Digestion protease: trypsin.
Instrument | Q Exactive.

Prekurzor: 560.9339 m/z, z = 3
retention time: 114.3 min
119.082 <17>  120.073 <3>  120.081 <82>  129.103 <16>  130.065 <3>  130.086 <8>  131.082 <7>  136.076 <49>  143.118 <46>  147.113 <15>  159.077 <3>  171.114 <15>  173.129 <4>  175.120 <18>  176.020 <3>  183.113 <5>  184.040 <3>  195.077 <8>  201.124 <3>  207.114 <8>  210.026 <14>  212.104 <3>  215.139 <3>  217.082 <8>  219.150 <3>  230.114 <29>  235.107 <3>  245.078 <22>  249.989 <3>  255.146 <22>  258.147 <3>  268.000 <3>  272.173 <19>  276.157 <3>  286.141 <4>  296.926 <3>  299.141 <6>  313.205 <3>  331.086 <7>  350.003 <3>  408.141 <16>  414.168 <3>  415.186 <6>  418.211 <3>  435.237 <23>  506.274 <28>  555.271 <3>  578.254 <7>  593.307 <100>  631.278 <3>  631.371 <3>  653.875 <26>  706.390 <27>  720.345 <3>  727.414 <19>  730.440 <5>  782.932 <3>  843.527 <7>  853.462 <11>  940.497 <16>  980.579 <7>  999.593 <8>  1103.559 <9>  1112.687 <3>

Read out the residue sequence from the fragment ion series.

The precursor, m/z 560.9339 with charge state 3+, has neutral mass 1679.780 Da.

y series read C-terminus first; origin at water plus a proton (19.018):
y1 175.120: +156.102 = R
y2 272.173: +97.053 = P
y3 435.237: +163.064 = Y
y4 506.274: +71.037 = A
y5 593.307: +87.033 = S
y6 706.390: +113.083 = L/I
y7 853.462: +147.072 = F
y8 940.497: +87.035 = S
y9 1103.559: +163.062 = Y
Taking the last y ion from MH+ leaves 577.23 = an unread stretch

Stepping through the b ions from the N-terminus, beginning from a proton (1.007):
b2 171.114: +170.107 = a gap that could be A + V, or G + L/I
b3 286.141: +115.027 = D
b4 415.186: +129.045 = E
b5 578.254: +163.068 = Y

From these steps alone: <170.107>DEYYSFLSAYPR. Any L could be I.

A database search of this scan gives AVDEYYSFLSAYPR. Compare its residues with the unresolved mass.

The gap of 170.107 is AV, calculated 170.106.
Its calculated mass is 1679.783 Da, and the precursor gives 1679.780.

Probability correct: 0.99
Fragment matches: 120.08 -> immonium F, 131.08 -> int(SA-CO), 136.08 -> immonium Y, 143.12 -> a2, 159.08 -> int(SA), 171.11 -> b2, 173.13 -> int(LS-CO), 175.12 -> y1, 183.11 -> int(LS-H2O), 201.12 -> int(LS), 207.11 -> int(SF-CO), 217.08 -> int(DE-CO), 235.11 -> int(SF), 245.08 -> int(DE), 255.15 -> y2-NH3, 258.15 -> a3, 272.17 -> y2, 286.14 -> b3, 408.14 -> int(DEY), 414.17 -> int(YYS), 415.19 -> b4, 418.21 -> y3-NH3, 435.24 -> y3, 506.27 -> y4, 578.25 -> b5, 593.31 -> y5, 706.39 -> y6, 853.46 -> y7, 940.50 -> y8, 1103.56 -> y9
Further peaks fit a co-eluting peptide: TQFPTQHLVELIEK, 3+, precursor 561.64. Ions: 147.11 -> y1, 230.11 -> b2, 276.16 -> y2, 631.37 -> y5, 730.44 -> y6, 843.53 -> y7, 980.58 -> y8